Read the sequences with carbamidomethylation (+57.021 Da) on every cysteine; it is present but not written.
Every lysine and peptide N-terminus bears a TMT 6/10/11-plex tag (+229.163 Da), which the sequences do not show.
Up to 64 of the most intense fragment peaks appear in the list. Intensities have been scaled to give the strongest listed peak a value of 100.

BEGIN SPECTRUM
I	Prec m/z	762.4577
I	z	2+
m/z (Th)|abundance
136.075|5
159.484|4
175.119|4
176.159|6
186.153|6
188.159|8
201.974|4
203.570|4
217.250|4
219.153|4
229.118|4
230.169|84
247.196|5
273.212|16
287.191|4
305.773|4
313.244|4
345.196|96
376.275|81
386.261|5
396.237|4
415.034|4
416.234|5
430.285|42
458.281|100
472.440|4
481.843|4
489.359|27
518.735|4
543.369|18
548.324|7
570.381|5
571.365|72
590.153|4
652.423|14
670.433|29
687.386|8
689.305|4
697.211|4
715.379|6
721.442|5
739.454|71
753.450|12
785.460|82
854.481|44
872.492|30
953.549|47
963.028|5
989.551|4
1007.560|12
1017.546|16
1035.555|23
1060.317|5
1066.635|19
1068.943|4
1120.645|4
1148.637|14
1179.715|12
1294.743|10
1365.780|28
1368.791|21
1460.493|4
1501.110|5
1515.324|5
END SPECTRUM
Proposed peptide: DLIVDSYIK
Est. probability: 0.99
Formula: C65[13C]8H120N12[15N]2O20
Calculated mass: 1522.9012 Da
Matched intensity: 80%
Backbone bonds with an ion: 8 of 8
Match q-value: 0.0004
Measured neutral mass: 1522.901 Da
Order taken from the database: none
Ions assigned: 136.075 is Y immonium; 230.169 is tag ion; 345.196 is b(1); 376.275 is y(1); 430.285 is a(2); 458.281 is b(2); 489.359 is y(2); 543.369 is a(3); 571.365 is b(3); 652.423 is y(3); 670.433 is b(4); 721.442 is y(4)-H2O; 739.454 is y(4); 753.450 is precursor-H2O++; 785.460 is b(5); 854.481 is y(5); 872.492 is b(6); 953.549 is y(6); 1007.560 is a(7); 1017.546 is b(7)-H2O; 1035.555 is b(7); 1066.635 is y(7); 1120.645 is a(8); 1148.637 is b(8); 1179.715 is y(8)

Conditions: enzyme=trypsin. Analysis was carried out on Orbitrap Fusion Lumos.